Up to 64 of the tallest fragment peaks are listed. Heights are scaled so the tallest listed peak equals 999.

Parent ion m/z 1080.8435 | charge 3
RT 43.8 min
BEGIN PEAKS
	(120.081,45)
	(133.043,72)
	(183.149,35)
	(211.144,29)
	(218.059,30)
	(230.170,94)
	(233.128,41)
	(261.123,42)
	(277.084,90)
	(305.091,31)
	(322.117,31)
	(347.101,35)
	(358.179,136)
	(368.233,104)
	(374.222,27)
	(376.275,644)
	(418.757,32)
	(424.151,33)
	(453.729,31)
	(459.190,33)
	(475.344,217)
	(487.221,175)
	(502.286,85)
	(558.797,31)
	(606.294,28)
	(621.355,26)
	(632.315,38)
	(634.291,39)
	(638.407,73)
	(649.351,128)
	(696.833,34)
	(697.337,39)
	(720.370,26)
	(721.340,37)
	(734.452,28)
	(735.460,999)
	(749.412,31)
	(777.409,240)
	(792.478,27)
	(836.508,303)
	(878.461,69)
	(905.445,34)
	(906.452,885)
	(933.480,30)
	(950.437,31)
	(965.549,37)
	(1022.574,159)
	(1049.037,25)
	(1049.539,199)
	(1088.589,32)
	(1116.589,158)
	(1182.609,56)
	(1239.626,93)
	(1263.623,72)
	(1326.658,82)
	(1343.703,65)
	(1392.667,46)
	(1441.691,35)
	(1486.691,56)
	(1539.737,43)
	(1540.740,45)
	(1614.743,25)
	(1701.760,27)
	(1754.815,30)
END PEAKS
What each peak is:
ion	m/z
Imm-F	120.081
Imm-C(cam)	133.043
internal PL-CO	183.149
internal PL	211.144
internal GC[Carbamidomethyl]	218.059
tag ion	230.170
internal PY-CO	233.128
internal PY	261.123
internal M[Oxidation]E	277.084
internal C[Carbamidomethyl]SG	305.091
internal C[Carbamidomethyl]GE	347.101
internal PLM[Oxidation]	358.179
y4 2+	368.233
b2	374.222
y1	376.275
y5 2+	418.757
internal M[Oxidation]EF	424.151
y2	475.344
internal EPLM[Oxidation]	487.221
b3	502.286
a4	621.355
internal PLM[Oxidation]EF	634.291
y3	638.407
b4	649.351
y4	735.460
a5	749.412
b5	777.409
y5	836.508
a6	878.461
b6	906.452
y6	965.549
y7	1022.574
a8	1088.589
b8	1116.589
y8	1182.609
y9	1239.626
b9	1263.623
y10	1326.658
b10	1392.667
y11	1486.691
b11	1539.737
b11 M+1	1540.740
y13	1614.743
b14	1754.815
Putative IDs:
- [TMT6plex]-GSQFQEPLM[Oxidation]EFSGAC[Carbamidomethyl]SGC[Carbamidomethyl]GETPYVK[TMT6plex] [0.99]
Modifications: a TMT 6/10/11-plex tag on the N-terminus, oxidation on M9, carbamidomethylation on C15, carbamidomethylation on C18 and a TMT 6/10/11-plex tag on K25
Mass error: +3.3 ppm
Bonds covered: 21 of 24
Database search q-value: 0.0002
Observed mass: 3239.509 Da

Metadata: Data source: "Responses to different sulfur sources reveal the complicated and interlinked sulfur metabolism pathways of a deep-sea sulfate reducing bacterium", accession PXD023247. Species of origin: Oceanidesulfovibrio marinus. The sample: run type: fraction series; strain: CS1; material: cells. Enzyme: trypsin. Instrument used: Q Exactive Plus. Fragmentation used: HCD.